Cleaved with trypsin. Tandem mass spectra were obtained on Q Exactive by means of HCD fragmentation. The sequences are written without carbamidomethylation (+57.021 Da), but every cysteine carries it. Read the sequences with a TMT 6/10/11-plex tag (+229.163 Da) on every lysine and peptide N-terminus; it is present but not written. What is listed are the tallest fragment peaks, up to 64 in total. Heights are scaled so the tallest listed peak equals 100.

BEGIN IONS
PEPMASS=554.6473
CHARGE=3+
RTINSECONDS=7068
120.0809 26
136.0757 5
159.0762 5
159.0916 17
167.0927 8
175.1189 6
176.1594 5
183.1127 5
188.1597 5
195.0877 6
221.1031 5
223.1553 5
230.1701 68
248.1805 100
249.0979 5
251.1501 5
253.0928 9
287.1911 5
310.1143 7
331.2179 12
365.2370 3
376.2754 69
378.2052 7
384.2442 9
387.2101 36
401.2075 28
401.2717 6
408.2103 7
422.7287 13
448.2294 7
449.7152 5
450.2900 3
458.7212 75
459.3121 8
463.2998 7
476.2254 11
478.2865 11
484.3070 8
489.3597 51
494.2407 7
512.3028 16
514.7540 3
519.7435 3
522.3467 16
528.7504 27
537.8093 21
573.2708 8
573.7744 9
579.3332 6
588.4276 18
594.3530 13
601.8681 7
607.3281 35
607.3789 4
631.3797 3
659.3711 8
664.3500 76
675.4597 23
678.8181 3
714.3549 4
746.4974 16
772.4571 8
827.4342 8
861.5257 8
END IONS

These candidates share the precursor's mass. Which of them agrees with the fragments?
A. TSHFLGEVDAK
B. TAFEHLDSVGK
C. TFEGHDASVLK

C, namely TFEGHDASVLK.

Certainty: near certain
Peak identities:
* 120.0809 = immonium F
* 159.0762 = int(AS)
* 167.0927 = int(GH-CO)
* 195.0877 = int(GH)
* 230.1701 = whole tag
* 253.0928 = int(HD)
* 310.1143 = int(GHD)
* 331.2179 = b1
* 365.2370 = y5-NH3 2+
* 376.2754 = y1
* 401.2075 = b5 2+
* 449.7152 = b6-H2O 2+
* 450.2900 = a2
* 458.7212 = b6 2+
* 478.2865 = b2
* 489.3597 = y2
* 494.2407 = b7 2+
* 528.7504 = b8-H2O 2+
* 579.3332 = a3
* 588.4276 = y3
* 607.3281 = b3
* 664.3500 = b4
* 675.4597 = y4
* 746.4974 = y5
* 861.5257 = y6